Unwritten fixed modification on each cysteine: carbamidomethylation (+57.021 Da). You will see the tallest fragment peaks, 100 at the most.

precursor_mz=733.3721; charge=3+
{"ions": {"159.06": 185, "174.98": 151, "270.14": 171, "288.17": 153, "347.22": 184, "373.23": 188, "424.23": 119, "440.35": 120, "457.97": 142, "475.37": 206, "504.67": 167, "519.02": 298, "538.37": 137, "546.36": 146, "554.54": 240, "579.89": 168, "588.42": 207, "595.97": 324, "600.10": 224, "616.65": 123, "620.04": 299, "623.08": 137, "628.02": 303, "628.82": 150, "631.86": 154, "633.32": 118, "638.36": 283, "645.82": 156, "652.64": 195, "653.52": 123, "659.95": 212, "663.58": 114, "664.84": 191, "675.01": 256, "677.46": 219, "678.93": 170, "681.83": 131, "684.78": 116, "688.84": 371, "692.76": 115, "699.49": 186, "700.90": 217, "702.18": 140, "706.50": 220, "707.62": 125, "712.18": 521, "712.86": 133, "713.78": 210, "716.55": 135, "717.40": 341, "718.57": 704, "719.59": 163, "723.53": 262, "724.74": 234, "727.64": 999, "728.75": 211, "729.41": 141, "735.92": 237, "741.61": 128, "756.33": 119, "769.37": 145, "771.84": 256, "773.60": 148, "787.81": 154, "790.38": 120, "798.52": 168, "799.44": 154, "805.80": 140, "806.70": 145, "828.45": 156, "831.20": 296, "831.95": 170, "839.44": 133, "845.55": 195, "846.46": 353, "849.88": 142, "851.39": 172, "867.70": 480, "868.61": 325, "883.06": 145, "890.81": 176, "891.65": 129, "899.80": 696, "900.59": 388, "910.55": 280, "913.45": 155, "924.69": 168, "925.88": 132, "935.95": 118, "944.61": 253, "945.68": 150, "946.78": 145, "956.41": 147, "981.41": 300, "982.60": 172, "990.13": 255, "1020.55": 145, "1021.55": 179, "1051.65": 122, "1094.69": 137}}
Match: ASELHDRVQAM[Oxidation]VQELQATR
ID confidence: 0.99
PTMs: oxidation on M11 | Chemical formula: C90H152N30O32S | Monoisotopic mass: 2197.0910 Da | Precursor error: +1.6 ppm | Intensity explained: 29% | Taxon: Toxoplasma gondii
Ion assignments:
174.98 y1
347.22 y3
475.37 y4
588.42 y5
717.40 y6
845.55 y7
944.61 y8
546.36 y9^2+
645.82 y11^2+
773.60 y13^2+
831.20 y14^2+
899.80 y15^2+
1020.55 y17^2+
159.06 b2
288.17 b3
538.37 b5
519.02 b9^2+
628.02 b11^2+
677.46 b12^2+
741.61 b13^2+
805.80 b14^2+
554.54 b10^2+ or y14^3+
727.64 precursor-18^3+
945.68 y8 M+1

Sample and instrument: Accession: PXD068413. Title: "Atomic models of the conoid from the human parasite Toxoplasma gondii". The specimen is from Toxoplasma gondii. The protease used was trypsin. The instrument was Orbitrap Eclipse. Low-resolution MS/MS; allow 0.5 m/z on fragment masses.